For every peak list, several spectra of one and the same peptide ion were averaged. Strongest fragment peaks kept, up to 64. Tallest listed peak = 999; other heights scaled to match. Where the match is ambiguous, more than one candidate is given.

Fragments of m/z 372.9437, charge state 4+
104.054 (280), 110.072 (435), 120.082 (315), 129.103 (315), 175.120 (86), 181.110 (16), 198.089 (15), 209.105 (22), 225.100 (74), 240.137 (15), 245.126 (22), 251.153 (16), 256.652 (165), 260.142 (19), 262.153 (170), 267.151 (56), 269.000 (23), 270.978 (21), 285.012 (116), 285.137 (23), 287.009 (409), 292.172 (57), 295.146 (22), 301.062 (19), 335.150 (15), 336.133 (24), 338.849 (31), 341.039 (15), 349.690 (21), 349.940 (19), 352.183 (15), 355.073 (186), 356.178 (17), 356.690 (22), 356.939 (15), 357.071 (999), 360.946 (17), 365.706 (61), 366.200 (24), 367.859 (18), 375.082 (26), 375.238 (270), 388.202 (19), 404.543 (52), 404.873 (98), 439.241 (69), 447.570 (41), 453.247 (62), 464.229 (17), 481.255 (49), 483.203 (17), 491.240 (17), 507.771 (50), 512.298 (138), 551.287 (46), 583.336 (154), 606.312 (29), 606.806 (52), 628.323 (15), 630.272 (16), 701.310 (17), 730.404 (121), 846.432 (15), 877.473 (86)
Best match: MKQSHFFAHLSR
Probability: 99%
Alternatives: none close
Mods: none
Formula: C67H101N21O16S
Protein's organism: Escherichia coli
Residues whose order the peaks leave open: none
Annotated peaks: 104.05: imm M | 110.07: imm H | 120.08: imm F | 175.12: y1 | 181.11: internal AH-CO | 209.11: internal AH | 225.10: internal SH | 245.13: y2-NH3 | 251.15: internal HL | 256.65: y4²⁺ | 260.14: b2 | 262.15: y2 | 267.15: internal FF-CO | 285.14: internal HF | 292.17: y5²⁺ | 295.15: internal FF | 338.85: y8³⁺ | 356.18: internal FAH | 365.71: y6²⁺ | 367.86: y9³⁺ | 375.24: y3 | 388.20: b3 | 439.24: y7²⁺ | 453.25: y11³⁺ | 481.26: internal KQSH | 507.77: y8²⁺ | 512.30: y4 | 551.29: y9²⁺ | 583.34: y5 | 606.31: y10-H2O²⁺ | 606.81: y10-NH3²⁺ | 730.40: y6 | 877.47: y7

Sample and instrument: Derived from Escherichia coli. Tandem mass spectra were obtained by HCD.